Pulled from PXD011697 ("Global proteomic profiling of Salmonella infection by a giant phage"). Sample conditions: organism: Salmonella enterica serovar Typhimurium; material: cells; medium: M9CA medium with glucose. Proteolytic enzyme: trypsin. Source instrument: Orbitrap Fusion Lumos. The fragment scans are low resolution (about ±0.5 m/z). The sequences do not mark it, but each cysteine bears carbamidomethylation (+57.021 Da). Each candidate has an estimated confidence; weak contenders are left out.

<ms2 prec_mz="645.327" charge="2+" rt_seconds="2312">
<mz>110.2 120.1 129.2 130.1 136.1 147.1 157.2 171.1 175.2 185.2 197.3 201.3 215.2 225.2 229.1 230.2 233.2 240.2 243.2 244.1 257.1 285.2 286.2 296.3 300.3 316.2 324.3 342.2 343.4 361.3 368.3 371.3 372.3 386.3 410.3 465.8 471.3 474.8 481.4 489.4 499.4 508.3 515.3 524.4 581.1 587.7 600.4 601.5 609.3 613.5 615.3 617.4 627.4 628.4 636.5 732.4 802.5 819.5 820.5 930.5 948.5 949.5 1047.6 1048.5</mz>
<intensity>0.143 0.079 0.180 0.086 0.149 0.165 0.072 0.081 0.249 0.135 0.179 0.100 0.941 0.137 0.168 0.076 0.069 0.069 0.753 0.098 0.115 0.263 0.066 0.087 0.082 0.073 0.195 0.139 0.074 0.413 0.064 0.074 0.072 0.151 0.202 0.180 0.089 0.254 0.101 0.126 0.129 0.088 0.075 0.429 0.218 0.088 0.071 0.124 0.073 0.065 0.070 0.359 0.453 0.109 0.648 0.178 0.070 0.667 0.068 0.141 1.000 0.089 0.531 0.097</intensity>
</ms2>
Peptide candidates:
- ELVESDQKWR	high
PTMs: none; Chemical formula: C56H88N16O19; Calculated mass: 1288.6412 Da; Cleavages seen: 9 of 9; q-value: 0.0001
Peaks accounted for:
| m/z | ion |
|---|---|
| 948.5 | y7 |
| 215.2 | a2 |
| 243.2 | b2 |
| 819.5 | y6 |
| 636.5 | precursor-H2O^2 |
| 1047.6 | y8 |
| 524.4 | y8^2 |
| 361.3 | y2 |
| 617.4 | y4 |
| 474.8 | y7^2 |
| 175.2 | y1 |
| 581.1 | y9^2 |
| 410.3 | y6^2 |
| 324.3 | b3-H2O |
| 732.4 | y5 |
| 930.5 | y7-H2O |
| 342.2 | b3 |
| 225.2 | b2-H2O |
| 489.4 | y3 |
| 1048.5 | y8 13C |
| 949.5 | y7 13C |
| 471.3 | b4 |
| 515.3 | y8-H2O^2 |
| 157.2 | y1-H2O |
| 600.4 | y4-NH3 |
| 802.5 | y6-NH3 |
| 820.5 | y6 13C |